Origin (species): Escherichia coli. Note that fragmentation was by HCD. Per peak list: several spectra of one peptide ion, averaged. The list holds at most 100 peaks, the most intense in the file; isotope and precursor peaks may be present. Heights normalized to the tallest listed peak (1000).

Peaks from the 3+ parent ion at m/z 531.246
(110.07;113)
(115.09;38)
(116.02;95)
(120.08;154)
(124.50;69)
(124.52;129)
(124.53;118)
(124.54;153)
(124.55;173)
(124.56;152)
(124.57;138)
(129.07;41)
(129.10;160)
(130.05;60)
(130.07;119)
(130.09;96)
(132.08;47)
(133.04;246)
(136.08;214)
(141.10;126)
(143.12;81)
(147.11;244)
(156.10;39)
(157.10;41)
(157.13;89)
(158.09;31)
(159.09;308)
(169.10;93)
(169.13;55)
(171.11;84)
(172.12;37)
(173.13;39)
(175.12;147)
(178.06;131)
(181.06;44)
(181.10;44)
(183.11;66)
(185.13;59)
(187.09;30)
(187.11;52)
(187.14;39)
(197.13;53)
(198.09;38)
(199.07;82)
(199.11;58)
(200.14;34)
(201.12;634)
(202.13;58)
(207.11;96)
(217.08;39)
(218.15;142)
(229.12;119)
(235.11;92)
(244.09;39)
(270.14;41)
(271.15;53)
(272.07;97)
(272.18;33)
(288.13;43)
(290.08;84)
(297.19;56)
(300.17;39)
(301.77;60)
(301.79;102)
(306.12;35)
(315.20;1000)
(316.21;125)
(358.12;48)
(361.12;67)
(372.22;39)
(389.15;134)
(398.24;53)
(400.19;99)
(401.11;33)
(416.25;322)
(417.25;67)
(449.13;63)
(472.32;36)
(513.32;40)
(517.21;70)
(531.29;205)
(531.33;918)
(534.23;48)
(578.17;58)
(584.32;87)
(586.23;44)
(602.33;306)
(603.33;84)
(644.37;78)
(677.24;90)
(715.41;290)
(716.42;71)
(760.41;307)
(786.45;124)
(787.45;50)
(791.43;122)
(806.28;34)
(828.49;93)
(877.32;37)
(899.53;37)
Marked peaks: 147.11 y1 +K | 218.15 y2 +A | 315.20 y3 +P | 416.25 y4 +T | 602.33 y5 +W | 715.41 y6 +L | 786.45 y7 +A | 229.12 b2 +DI | 389.15 b3 +C[+57.0215] | 517.21 b4 +Q | 677.24 b5 +C[+57.0215] | 806.28 b6 +E | 877.32 b7 +A | 129.10 y1-H2O | 130.09 y1-NH3 | 200.14 y2-H2O | 297.19 y3-H2O | 398.24 y4-H2O | 584.32 y5-H2O | 201.12 a2 | 270.14 int TPA | 361.12 int C[+57.0215]EA | 449.13 int C[+57.0215]QC[+57.0215] | 578.17 int C[+57.0215]QC[+57.0215]E | 133.04 immonium C(cam) | 159.09 immonium W | 202.13 a2 M+1 | 316.21 y3 M+1 | 417.25 y4 M+1 | 603.33 y5 M+1 | 716.42 y6 M+1 | 787.45 y7 M+1
Possible sequences:
1. DIC[+57.0215]QC[+57.0215]EALWTPAK, probability 0.99
Mods: carbamidomethylation on C3 and carbamidomethylation on C5; Chemical formula: C68H106N18O22S2; Bonds covered: 11 of 12; Source protein: GMP synthase [glutamine-hydrolyzing] (guaA, P04079); Organism: Escherichia coli; Order not fixed by the main ion series: D1-I2